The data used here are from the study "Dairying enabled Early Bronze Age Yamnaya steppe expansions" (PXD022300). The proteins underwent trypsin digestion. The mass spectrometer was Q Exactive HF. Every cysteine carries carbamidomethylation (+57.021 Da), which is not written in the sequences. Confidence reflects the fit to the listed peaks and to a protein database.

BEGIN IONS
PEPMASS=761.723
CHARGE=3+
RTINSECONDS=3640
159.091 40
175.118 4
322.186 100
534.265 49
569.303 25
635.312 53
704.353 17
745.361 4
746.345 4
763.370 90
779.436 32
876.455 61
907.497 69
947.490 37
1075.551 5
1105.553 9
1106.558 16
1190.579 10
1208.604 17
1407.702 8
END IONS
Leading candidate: VDRPTPLQWN[+0.9840]QAIQTPDFR (prob. 0.98)
Mods: deamidation on N10
Formula: C102H155N29O31
Share of listed intensity explained: 96%
Bond coverage: 12 of 18
Residues whose order the peaks leave open: V1-T5, P6-L7, P16-D17
Annotation: Imm-W = 159.091, y1 = 175.118, y2 = 322.186, y4 = 534.265, b5 = 569.303, y5 = 635.312, b12²⁺ = 704.353, y6-H2O = 745.361, y6-NH3 = 746.345, y6 = 763.370, b7 = 779.436, y7 = 876.455, b8 = 907.497, y8 = 947.490, y9 = 1075.551, y10 = 1190.579, b10 = 1208.604, b12 = 1407.702